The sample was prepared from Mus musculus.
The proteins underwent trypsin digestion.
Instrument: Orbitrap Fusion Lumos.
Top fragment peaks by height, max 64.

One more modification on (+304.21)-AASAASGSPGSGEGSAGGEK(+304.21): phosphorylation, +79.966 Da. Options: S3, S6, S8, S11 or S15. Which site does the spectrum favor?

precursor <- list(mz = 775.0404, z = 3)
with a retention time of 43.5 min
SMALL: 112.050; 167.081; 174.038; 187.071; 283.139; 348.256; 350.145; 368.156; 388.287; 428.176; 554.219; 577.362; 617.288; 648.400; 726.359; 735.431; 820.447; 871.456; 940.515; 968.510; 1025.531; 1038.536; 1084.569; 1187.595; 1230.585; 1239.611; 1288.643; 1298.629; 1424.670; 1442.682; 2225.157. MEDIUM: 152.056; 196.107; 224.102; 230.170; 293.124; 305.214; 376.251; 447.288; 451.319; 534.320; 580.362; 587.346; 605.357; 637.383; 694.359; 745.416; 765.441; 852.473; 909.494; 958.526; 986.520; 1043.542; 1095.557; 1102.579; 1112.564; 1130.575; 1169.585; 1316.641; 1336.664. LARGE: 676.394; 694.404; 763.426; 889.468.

Modification site S8, peptide (+304.21)-AASAASGS(+79.97)PGSGEGSAGGEK(+304.21). For b6 at 763.426 and b7 at 820.447, S8 gives a match and placement on S6 gives none. Ion(s) y11 at 1239.611 and y12 at 1336.664: match for S8, no match for S11. Compatible with b3 at 534.320, b4 at 605.357 and b6 at 763.426: S8. Not compatible: S3.

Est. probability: 99%
Assigned peaks: internal GE (187.07); whole tag (305.21); a1 (348.26); b1 (376.25); internal PGSGE (428.18); b2 (447.29); y1 (451.32); b3 (534.32); a4 (577.36); y2 (580.36); b4-H2O (587.35); b4 (605.36); y3 (637.38); a5 (648.40); b5 (676.39); y4 (694.40); a6 (735.43); b6-H2O (745.42); b6 (763.43); y5 (765.44); b7 (820.45); y6 (852.47); b8-H3PO4 (889.47); y7 (909.49); b9-H3PO4 (986.52); y8 (1038.54); b10-H3PO4 (1043.54); y9 (1095.56); b11-H3PO4 (1130.58); b12-H3PO4 (1187.60); y11 (1239.61); b13-H3PO4 (1316.64); y12 (1336.66)